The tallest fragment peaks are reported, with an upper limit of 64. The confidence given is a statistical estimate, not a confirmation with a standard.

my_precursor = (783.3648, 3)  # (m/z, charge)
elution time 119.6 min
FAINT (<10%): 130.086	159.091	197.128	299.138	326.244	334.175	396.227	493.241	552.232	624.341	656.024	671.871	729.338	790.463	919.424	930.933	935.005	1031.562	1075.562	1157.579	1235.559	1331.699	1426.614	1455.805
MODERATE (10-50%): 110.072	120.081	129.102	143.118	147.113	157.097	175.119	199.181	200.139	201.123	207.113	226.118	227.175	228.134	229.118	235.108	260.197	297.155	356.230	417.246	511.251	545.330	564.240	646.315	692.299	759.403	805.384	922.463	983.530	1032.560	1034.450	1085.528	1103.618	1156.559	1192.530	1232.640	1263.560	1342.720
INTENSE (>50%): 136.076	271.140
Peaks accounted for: 175.12 = y1 | 417.25 = y3 | 646.32 = y5 | 759.40 = y6 | 922.46 = y7 | 1085.53 = y8 | 1156.56 = y9 | 564.24 = b4 | 692.30 = b5 | 805.38 = b6 | 919.42 = b7 | 1034.45 = b8 | 1192.53 = b10 | 1263.56 = b11 | 1426.61 = b12 | 1235.56 = a11 | 511.25 = int(AYYL) | 136.08 = imm(Y)
Assignment: [Formyl]-SREYQLNDSAAYYLNDLER
How sure: 0.40
Alternative assignments: S[Formyl]REYQLNDSAAYYLNDLER - 0.15; other - 0.45
Observed mass: 2347.073 Da

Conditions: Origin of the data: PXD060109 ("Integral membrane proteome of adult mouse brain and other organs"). Material from Mus musculus was analysed. Conditions of this sample: genotype: wild type; material: kidney; extract: integral membrane fraction (carbonate-extracted); time: adult. Proteolysis was carried out with trypsin.